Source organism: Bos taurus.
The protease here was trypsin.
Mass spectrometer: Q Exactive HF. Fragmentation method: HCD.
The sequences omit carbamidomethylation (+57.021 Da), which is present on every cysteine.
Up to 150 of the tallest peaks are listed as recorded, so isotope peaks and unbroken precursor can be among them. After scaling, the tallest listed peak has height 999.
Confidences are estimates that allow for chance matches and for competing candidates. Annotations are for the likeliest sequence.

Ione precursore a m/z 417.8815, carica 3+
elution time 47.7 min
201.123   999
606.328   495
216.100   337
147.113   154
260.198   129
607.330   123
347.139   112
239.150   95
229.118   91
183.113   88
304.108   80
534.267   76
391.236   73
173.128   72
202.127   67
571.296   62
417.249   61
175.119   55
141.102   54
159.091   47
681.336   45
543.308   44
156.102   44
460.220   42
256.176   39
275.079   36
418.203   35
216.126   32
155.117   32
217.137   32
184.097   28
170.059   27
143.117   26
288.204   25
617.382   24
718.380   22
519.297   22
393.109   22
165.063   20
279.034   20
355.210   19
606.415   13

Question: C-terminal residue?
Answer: It is lysine (K).

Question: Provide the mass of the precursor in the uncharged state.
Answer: By the relation M = (m/z − 1.00728) × 3, M is 1250.623 Da.

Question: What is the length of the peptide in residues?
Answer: 9 residues long.

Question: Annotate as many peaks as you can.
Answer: y1 = 147.113, y2 = 260.198, b2-17 = 239.150, y4 = 534.267, b4 = 571.296, W immonium = 159.091, y5 = 681.336, b2 = 256.176

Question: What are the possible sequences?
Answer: VRWEFCNLK 99%